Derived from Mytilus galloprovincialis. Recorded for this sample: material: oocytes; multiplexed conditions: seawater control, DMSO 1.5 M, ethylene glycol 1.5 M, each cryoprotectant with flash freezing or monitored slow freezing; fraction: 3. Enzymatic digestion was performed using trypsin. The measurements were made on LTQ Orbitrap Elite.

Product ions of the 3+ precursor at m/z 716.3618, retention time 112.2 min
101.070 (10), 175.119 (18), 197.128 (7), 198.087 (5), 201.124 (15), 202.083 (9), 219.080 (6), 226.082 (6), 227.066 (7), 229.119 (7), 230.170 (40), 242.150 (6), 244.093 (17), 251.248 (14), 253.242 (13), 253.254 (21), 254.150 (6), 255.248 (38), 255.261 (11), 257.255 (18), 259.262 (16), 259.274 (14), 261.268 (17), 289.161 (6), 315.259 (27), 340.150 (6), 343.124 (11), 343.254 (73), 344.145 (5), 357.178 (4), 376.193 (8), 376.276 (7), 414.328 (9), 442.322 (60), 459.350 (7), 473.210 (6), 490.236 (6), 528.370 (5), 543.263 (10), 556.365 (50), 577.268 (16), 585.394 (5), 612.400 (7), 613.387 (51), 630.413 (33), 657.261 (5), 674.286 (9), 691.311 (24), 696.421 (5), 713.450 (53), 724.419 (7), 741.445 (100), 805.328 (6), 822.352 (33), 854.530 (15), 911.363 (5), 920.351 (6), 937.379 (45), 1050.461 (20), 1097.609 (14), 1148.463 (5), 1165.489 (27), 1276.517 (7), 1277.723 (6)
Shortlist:
1) [+229.1629]-IVNGQLQDIDMNSNSNR (almost certain)
Elemental formula: C84[13C]4H148N27[15N]O32S | Monoisotopic mass: 2146.0640 Da | Explained intensity: 73% | Bond coverage: 16 of 16 | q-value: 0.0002 | Protein's organism: Mytilus galloprovincialis | Measured neutral mass: 2146.064 Da
Explained peaks:
101.070 10 immonium Q
175.119 18 y1
197.128 7 ?
198.087 5 ?
201.124 15 int. DI-CO
202.083 9 int. NS
219.080 6 ?
226.082 6 ?
227.066 7 ?
229.119 7 int. DI
230.170 40 cleaved tag
242.150 6 int. QL
244.093 17 int. QD
251.248 14 ?
253.242 13 ?
253.254 21 ?
254.150 6 ?
255.248 38 ?
255.261 11 ?
257.255 18 ?
259.262 16 ?
259.274 14 ?
261.268 17 ?
289.161 6 y2
315.259 27 a1
340.150 6 ?
343.124 11 ?
343.254 73 b1
344.145 5 int. DID
357.178 4 int. LQD
376.193 8 y3
376.276 7 ?
414.328 9 a2
442.322 60 b2
459.350 7 ?
473.210 6 y4-NH3
490.236 6 y4
528.370 5 a3
543.263 10 ?
556.365 50 b3
577.268 16 y5
585.394 5 a4
612.400 7 ?
613.387 51 b4
630.413 33 ?
657.261 5 ?
674.286 9 y6-NH3
691.311 24 y6
696.421 5 ?
713.450 53 a5
724.419 7 b5-NH3
741.445 100 b5
805.328 6 y7-NH3
822.352 33 y7
854.530 15 b6
911.363 5 ?
920.351 6 y8-NH3
937.379 45 y8
1050.461 20 y9
1097.609 14 b8
1148.463 5 y10-NH3
1165.489 27 y10
1276.517 7 y11-NH3
1277.723 6 ?